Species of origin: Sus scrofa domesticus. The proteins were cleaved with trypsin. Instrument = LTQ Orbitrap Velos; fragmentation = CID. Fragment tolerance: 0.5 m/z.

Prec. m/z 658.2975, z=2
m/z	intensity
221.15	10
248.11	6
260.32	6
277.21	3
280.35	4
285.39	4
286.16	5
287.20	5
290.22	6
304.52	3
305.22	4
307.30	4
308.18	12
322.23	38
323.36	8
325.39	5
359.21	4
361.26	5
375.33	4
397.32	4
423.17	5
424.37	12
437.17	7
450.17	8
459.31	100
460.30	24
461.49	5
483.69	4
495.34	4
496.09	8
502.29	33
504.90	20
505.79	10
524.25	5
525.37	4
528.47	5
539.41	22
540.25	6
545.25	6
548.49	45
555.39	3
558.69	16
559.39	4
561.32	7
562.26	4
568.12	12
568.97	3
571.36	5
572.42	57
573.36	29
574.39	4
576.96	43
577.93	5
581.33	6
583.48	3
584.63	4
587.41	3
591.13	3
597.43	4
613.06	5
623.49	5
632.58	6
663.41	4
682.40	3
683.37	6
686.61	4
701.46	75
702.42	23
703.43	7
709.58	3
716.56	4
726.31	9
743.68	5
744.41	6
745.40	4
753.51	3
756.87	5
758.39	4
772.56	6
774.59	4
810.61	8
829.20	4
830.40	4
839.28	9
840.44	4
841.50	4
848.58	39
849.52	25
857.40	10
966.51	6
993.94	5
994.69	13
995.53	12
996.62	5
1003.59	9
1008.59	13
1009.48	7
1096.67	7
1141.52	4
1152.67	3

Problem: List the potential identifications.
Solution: YGSC(+57.02)FEIHFR (prob. 99%)

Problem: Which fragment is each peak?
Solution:
m/z 459.31: y3
m/z 701.46: y5
m/z 572.42: y4
m/z 548.49: y8(2+)
m/z 576.96: y9(2+)
m/z 848.58: y6
m/z 322.23: y2
m/z 573.36: y4 iso1
m/z 849.52: y6 iso1
m/z 460.30: y3 iso1
m/z 702.42: y5 iso1
m/z 539.41: y8-H2O(2+)
m/z 504.90: y7(2+)
m/z 1008.59: y7
m/z 308.18: b3
m/z 857.40: b7
m/z 221.15: b2
m/z 726.31: b6-H2O
m/z 450.17: b4-H2O
m/z 1009.48: y7 iso1
m/z 966.51: a8
m/z 290.22: b3-H2O
m/z 744.41: b6
m/z 1141.52: b9
m/z 305.22: y2-NH3
m/z 555.39: y4-NH3
m/z 1152.67: y9

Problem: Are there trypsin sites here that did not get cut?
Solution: Count: 0.

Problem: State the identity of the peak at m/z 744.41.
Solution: The ion observed at m/z 744.41 is b6. It represents the first 6 residues (YGSCFE), charge 1+.